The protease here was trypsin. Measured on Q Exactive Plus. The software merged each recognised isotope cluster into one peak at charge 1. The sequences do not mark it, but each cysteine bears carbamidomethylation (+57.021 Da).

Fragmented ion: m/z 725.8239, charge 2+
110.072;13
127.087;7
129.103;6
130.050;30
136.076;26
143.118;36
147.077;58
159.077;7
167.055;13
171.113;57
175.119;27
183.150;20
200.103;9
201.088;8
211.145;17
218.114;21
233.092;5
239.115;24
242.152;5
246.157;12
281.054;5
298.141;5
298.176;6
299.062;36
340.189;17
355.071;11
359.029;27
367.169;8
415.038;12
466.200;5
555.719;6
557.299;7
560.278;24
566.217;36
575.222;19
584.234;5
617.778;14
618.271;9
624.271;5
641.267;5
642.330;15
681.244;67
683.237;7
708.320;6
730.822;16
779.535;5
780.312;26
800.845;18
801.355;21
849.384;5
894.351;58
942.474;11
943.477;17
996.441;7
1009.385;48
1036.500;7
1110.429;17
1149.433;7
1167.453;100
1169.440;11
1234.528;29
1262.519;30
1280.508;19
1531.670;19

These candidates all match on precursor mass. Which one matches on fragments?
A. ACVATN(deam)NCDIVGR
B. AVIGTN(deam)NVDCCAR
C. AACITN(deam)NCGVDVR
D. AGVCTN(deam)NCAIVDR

Answer: B
The b and y ions that match come to 1 for A, 13 for B, 1 for C and 1 for D.

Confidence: 0.99
Ion assignments: y1 at 175.119, y2 at 246.157, y4 at 566.217, y5 at 681.244, y6 at 780.312, y7 at 894.351, y8 at 1009.385, y9 at 1110.429, y9²⁺ at 555.719, y10 at 1167.453, y10²⁺ at 584.234, b2 at 171.113, b6 at 557.299, y10-H2O at 1149.433, y10-H2O²⁺ at 575.222, y11-H2O at 1262.519, a2 at 143.118, int GT at 159.077